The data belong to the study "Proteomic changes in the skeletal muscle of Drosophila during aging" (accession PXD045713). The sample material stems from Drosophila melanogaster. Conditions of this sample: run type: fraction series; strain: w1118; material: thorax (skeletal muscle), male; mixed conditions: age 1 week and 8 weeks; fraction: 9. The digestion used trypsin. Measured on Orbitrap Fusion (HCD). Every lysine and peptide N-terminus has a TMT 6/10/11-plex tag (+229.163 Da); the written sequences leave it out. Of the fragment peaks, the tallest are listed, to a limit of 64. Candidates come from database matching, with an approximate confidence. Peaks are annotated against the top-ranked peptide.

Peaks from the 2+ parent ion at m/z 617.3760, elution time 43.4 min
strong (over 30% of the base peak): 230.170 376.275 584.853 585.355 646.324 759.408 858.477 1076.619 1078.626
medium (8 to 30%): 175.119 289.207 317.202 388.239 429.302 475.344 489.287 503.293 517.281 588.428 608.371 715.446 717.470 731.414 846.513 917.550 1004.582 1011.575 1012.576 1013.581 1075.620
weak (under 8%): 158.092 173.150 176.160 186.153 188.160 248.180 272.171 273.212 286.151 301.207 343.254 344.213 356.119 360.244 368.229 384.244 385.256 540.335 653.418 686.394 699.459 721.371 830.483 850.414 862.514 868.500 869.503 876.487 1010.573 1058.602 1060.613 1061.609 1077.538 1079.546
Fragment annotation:
230.170  whole tag
376.275  y1
646.324  b4
759.408  b5
858.477  b6
517.281  b3
475.344  y2
317.202  b1
588.428  y3
717.470  y4
917.550  y6
388.239  b2
608.371  precursor-18^2
846.513  y5
731.414  a5
489.287  a3
289.207  a1
360.244  a2
830.483  a6
699.459  y4-18
Top candidate: SAEELVK
Conf.: near certain, 99%
Formula: C49[13C]8H98N10[15N]2O17
Bonds covered: 6 of 6
Precursor neutral mass: 1232.737 Da